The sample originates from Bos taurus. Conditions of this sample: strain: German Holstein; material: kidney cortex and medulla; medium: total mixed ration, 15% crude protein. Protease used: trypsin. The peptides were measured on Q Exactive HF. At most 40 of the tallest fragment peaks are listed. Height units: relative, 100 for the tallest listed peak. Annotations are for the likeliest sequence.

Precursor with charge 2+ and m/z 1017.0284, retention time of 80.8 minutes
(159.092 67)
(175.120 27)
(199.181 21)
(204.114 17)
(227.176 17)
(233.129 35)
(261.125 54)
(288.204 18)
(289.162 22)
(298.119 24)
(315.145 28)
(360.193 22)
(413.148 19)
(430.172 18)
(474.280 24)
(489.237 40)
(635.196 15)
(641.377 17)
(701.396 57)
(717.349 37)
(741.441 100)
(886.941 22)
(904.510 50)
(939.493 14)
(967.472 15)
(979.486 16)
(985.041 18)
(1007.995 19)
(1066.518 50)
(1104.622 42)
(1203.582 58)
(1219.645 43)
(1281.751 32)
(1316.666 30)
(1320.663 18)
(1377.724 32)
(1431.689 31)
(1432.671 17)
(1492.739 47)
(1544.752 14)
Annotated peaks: 159.092 (imm W); 175.120 (y1); 199.181 (a2); 227.176 (b2); 288.204 (y2); 430.172 (internal WQD); 474.280 (y3); 741.441 (y6); 904.510 (y7); 1104.622 (y9); 1219.645 (y10); 1377.724 (y12); 1492.739 (y13)
Interpretation: IIWQDGTDSIYPAVWLR, probability 0.99
Chemical formula: C96H141N23O26; Calculated monoisotopic mass: 2032.0418 Da; Error: +0.2 ppm; Matched intensity: 41%; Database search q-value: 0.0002; Species: Bos taurus; Observed mass: 2032.042 Da; Residues whose order the peaks leave open: W3-Q4, G6-T7, S9-I10, P12-V14